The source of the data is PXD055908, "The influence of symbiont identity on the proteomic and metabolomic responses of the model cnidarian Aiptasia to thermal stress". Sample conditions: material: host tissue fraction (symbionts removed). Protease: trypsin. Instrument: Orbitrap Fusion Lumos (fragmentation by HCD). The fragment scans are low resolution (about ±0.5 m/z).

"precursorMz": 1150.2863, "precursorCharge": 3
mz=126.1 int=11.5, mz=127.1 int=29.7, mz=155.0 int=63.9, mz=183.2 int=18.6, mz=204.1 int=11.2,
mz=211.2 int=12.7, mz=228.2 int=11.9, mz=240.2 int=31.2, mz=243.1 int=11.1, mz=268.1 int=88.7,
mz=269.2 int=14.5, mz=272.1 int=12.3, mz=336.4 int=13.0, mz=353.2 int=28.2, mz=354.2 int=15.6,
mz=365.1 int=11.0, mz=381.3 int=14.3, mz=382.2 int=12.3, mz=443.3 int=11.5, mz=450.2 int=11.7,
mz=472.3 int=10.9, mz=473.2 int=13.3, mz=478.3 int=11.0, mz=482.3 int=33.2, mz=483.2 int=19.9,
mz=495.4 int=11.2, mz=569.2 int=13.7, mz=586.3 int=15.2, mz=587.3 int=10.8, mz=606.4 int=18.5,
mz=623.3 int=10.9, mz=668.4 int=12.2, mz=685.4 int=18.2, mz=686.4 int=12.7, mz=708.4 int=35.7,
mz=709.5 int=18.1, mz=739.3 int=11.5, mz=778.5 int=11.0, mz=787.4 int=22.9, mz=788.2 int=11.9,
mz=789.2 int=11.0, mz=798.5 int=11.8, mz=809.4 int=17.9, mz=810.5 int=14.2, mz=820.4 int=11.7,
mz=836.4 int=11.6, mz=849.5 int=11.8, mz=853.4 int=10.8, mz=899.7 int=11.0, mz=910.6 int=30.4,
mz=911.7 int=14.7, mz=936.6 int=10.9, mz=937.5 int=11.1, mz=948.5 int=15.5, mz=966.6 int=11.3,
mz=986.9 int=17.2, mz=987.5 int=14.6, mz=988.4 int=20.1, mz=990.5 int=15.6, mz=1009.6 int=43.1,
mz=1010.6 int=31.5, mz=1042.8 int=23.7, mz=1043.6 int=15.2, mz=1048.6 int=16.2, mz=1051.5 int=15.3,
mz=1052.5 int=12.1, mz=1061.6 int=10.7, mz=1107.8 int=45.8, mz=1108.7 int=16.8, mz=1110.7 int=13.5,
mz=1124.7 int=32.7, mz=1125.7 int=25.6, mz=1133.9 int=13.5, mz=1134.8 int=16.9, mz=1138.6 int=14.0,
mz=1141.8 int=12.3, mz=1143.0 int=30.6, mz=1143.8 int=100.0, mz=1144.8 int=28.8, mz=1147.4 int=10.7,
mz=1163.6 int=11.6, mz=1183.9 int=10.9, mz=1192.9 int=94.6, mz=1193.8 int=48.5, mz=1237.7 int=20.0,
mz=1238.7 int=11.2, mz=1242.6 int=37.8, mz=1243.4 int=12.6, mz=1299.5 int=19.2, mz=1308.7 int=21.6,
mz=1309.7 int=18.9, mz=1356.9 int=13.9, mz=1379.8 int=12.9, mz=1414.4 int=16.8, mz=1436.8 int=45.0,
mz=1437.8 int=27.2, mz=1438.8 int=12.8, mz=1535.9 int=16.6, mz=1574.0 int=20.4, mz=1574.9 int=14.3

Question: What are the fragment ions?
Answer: 1192.9 = y23++, 268.1 = b3, 155.0 = b2, 1107.8 = y21++, 1436.8 = y14, 1009.6 = y9, 1242.6 = y24++, 708.4 = y6, 482.3 = y4, 1124.7 = y10, 1010.6 = y9 isotope, 240.2 = a3, 1143.0 = y22++, 910.6 = y8, 127.1 = a2, 1437.8 = y14 isotope, 1125.7 = y10 isotope, 1308.7 = y12, 1574.0 = y15, 1237.7 = y11, 1309.7 = y12 isotope, 606.4 = b6-NH3, 709.5 = y6 isotope, 809.4 = y7, 1048.6 = b10-NH3, 948.5 = b9-H2O, 1051.5 = y20++, 911.7 = y8 isotope, 987.5 = y19++, 1574.9 = y15 isotope, 381.3 = b4, 1379.8 = y13, 272.1 = y2, 836.4 = b8-NH3, 1163.6 = b23++, 966.6 = b9, 1238.7 = y11 isotope, 495.4 = b5, 478.3 = b5-NH3, 936.6 = y18++, 623.3 = b6, 853.4 = b8

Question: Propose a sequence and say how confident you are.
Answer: GPIINQDDLVVALQTGQIHGAALDVTTPEPLPR (prob. 0.99)

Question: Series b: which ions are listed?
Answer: b2, b3, b4, b5, b6, b8, b9 and b23.